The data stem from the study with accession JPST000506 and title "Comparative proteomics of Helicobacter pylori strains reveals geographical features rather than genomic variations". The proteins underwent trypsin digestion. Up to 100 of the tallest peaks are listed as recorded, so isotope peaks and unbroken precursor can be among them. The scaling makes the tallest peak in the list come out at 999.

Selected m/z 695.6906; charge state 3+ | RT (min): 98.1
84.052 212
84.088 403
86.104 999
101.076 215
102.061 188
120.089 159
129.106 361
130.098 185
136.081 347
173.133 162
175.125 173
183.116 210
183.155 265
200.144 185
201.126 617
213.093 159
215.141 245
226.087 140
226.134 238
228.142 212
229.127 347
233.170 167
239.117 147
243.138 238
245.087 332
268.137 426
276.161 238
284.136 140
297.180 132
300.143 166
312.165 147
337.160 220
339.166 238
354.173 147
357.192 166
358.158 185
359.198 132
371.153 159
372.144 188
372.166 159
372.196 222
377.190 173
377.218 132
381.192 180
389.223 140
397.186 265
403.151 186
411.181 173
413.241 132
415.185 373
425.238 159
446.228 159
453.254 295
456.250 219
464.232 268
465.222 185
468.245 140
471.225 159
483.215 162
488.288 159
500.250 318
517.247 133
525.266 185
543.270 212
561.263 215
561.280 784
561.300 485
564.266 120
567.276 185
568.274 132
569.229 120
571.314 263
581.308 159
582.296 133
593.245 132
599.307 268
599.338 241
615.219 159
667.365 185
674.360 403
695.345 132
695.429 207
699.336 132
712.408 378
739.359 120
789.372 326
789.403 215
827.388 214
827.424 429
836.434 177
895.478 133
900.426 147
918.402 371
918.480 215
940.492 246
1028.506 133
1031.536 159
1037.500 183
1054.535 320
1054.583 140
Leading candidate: KNEQVIDLNLEDVPSDEK, confident, 99%
Formula: C88H145N23O35
Calculated monoisotopic mass: 2084.0273 Da
Protein: Energy transducer TonB (B0X41_06510, A0AB36KE88)
Residues: 44-61
Precursor neutral mass: 2084.050 Da
Interpreted peaks: y1-H2O+ (129.106), b2+ (243.138), y2+ (276.161), b3-H2O+ (354.173), internal LED (358.158), b3+ (372.196), internal QVID (456.250), internal NEQV (471.225), b4-NH3+ (483.215), b4+ (500.250), y10-H2O++ (564.266), a5+ (571.314), b5-H2O+ (581.308), b5-NH3+ (582.296), b5+ (599.307), y6+ (674.360), b6+ (712.408), y7+ (789.372), b7+ (827.424), y8-H2O+ (900.426), y8+ (918.402), b8+ (940.492), b9-NH3+ (1037.500), b9+ (1054.535)